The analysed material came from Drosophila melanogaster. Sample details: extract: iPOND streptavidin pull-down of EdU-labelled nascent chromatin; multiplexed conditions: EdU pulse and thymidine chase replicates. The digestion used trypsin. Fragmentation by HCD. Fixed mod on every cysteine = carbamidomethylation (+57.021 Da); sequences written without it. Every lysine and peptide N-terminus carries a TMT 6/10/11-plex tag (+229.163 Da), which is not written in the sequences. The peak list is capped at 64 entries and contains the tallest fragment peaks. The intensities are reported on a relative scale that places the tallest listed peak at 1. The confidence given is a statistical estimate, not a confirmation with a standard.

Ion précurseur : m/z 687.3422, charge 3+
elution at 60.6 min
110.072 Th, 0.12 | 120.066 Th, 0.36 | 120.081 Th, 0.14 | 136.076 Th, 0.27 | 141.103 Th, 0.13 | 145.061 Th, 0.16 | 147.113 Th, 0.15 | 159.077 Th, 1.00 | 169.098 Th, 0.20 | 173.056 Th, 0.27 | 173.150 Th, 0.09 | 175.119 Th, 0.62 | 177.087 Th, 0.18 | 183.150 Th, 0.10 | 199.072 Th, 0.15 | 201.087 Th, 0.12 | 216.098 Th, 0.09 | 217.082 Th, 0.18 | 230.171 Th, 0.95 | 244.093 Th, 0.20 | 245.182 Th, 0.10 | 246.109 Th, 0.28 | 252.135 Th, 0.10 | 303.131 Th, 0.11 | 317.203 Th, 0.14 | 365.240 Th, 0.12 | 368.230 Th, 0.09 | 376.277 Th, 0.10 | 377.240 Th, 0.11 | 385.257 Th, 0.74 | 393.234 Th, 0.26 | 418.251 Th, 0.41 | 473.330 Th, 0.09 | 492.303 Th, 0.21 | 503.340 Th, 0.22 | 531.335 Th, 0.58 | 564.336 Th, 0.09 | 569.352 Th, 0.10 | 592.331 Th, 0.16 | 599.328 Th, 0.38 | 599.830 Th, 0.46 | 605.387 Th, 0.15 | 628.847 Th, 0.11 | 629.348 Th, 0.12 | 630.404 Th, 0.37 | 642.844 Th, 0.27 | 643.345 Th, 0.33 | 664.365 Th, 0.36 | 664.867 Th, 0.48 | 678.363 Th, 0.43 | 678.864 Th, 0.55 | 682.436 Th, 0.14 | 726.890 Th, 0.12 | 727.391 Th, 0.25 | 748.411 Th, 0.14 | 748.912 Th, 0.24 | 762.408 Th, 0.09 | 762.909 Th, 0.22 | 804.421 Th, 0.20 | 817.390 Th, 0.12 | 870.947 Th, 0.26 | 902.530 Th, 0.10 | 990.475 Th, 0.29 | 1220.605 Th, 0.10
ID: YVLTGRYDSAPATDGSGT, probability 0.99
Molecular formula: C86[13C]4H139N22[15N]O32 | Matched intensity: 43% | From protein: Streptavidin (P22629) | Location: 78-95 | Taxon: Streptomyces avidinii | Neutral mass: 2059.005 Da | Specificity: one end was not made by the enzyme | Residues whose order the peaks leave open: T4-D8, T13-S16
What each peak is:
110.072 Th, 0.12 <?> | 120.066 Th, 0.36 <y1+> | 120.081 Th, 0.14 <?> | 136.076 Th, 0.27 <Imm-Y> | 141.103 Th, 0.13 <?> | 145.061 Th, 0.16 <?> | 147.113 Th, 0.15 <?> | 159.077 Th, 1.00 <y2-H2O+> | 169.098 Th, 0.20 <?> | 173.056 Th, 0.27 <?> | 173.150 Th, 0.09 <?> | 175.119 Th, 0.62 <?> | 177.087 Th, 0.18 <y2+> | 183.150 Th, 0.10 <?> | 199.072 Th, 0.15 <?> | 201.087 Th, 0.12 <?> | 216.098 Th, 0.09 <?> | 217.082 Th, 0.18 <?> | 230.171 Th, 0.95 <whole tag> | 244.093 Th, 0.20 <?> | 245.182 Th, 0.10 <?> | 246.109 Th, 0.28 <y3-H2O+> | 252.135 Th, 0.10 <?> | 303.131 Th, 0.11 <y4-H2O+> | 317.203 Th, 0.14 <?> | 365.240 Th, 0.12 <a1+> | 368.230 Th, 0.09 <?> | 376.277 Th, 0.10 <?> | 377.240 Th, 0.11 <?> | 385.257 Th, 0.74 <?> | 393.234 Th, 0.26 <b1+> | 418.251 Th, 0.41 <?> | 473.330 Th, 0.09 <?> | 492.303 Th, 0.21 <b2+> | 503.340 Th, 0.22 <?> | 531.335 Th, 0.58 <?> | 564.336 Th, 0.09 <?> | 569.352 Th, 0.10 <?> | 592.331 Th, 0.16 <?> | 599.328 Th, 0.38 <b8++> | 599.830 Th, 0.46 <b8++ 13C> | 605.387 Th, 0.15 <b3+> | 628.847 Th, 0.11 <?> | 629.348 Th, 0.12 <?> | 630.404 Th, 0.37 <?> | 642.844 Th, 0.27 <b9++> | 643.345 Th, 0.33 <b9++ 13C> | 664.365 Th, 0.36 <?> | 664.867 Th, 0.48 <?> | 678.363 Th, 0.43 <b10++> | 678.864 Th, 0.55 <b10++ 13C> | 682.436 Th, 0.14 <?> | 726.890 Th, 0.12 <b11++> | 727.391 Th, 0.25 <?> | 748.411 Th, 0.14 <?> | 748.912 Th, 0.24 <?> | 762.408 Th, 0.09 <b12++> | 762.909 Th, 0.22 <?> | 804.421 Th, 0.20 <b13-NH3++> | 817.390 Th, 0.12 <?> | 870.947 Th, 0.26 <?> | 902.530 Th, 0.10 <b6-NH3+> | 990.475 Th, 0.29 <?> | 1220.605 Th, 0.10 <?>